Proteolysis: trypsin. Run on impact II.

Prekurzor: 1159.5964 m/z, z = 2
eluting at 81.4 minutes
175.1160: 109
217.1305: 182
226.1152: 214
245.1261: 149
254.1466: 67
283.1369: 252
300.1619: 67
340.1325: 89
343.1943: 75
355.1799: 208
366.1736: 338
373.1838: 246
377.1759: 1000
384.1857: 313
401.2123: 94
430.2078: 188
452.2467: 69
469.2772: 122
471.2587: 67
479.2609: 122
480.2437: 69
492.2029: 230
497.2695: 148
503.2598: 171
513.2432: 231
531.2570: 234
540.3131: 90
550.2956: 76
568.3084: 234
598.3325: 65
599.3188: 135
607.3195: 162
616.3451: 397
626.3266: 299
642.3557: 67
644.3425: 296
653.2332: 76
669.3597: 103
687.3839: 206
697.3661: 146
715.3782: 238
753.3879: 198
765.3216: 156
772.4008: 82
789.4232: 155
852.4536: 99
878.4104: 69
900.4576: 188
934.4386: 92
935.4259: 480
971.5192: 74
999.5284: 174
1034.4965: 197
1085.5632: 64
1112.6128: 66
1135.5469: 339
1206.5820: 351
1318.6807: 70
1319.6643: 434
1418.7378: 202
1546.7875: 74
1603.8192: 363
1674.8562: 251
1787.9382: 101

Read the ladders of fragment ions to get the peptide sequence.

Precursor neutral mass is 2317.178 Da (m/z 1159.5964, charge state 2+).

y ladder from the C-terminus, baseline water + proton = 19.018:
y1 175.1160: +156.0982 = R
y3 377.1759: +202.0599 = a gap that fits A + M, or D + S (order open)
y4 492.2029: +115.0270 = a mass that would fit D
y6 765.3216: +273.1187 = a gap that fits C(+57.02) + L/I, or S + W (order open)
y7 878.4104: +113.0888 = L/I
y8 935.4259: +57.0155 = G
y9 1034.4965: +99.0706 = V
y10 1135.5469: +101.0504 = T
y11 1206.5820: +71.0351 = A
y12 1319.6643: +113.0823 = L/I
y13 1418.7378: +99.0735 = V
y14 1546.7875: +128.0497 = Q
y15 1603.8192: +57.0317 = G
y16 1674.8562: +71.0370 = A
y17 1787.9382: +113.0820 = L/I
What is left from the last y ion to MH+: 530.25 = a stretch that the mass alone does not identify

b series, read from the N-terminus, beginning at a proton (1.007):
b2 245.1261: +244.1188 = a gap that fits F + P, or L/I + M (order open)
b3 373.1838: +128.0577 = Q
b4 430.2078: +57.0240 = G
b5 531.2570: +101.0492 = T
b6 644.3425: +113.0855 = L/I
b7 715.3782: +71.0357 = A
b8 772.4008: +57.0226 = G
b9 900.4576: +128.0568 = Q
b10 999.5284: +99.0708 = V
b11 1112.6128: +113.0844 = L/I

What the steps support is [244.1188 Da]QGTLAGQVLATVGL[273.1187 Da][115.0270 Da][202.0599 Da]R; they leave the rest open. Any L could be I.

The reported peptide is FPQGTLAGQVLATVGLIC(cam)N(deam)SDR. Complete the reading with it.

- FP: calculated 244.121, observed 244.1188
- IC(cam): calculated 273.115, observed 273.1187
- N(deam): calculated 115.027, observed 115.0270
- SD: calculated 202.059, observed 202.0599
Its calculated mass is 2317.174 Da, and the precursor gives 2317.178.

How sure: near certain, 99%
Identified fragments: y1 175.1160, a2 217.1305, b2 245.1261, b3-H2O 355.1799, b3 373.1838, y3 377.1759, int. PQGT 384.1857, b4 430.2078, y4 492.2029, int. PQGTL 497.2695, a5 503.2598, b5-H2O 513.2432, b5 531.2570, int. PQGTLA 568.3084, a6 616.3451, b6-H2O 626.3266, b6 644.3425, a7 687.3839, b7-H2O 697.3661, b7 715.3782, y6 765.3216, b8 772.4008, y7 878.4104, b9 900.4576, y8 935.4259, b10 999.5284, y9 1034.4965, b11 1112.6128, y10 1135.5469, y11 1206.5820, y12 1319.6643, y13 1418.7378, y14 1546.7875, y15 1603.8192, y16 1674.8562, y17 1787.9382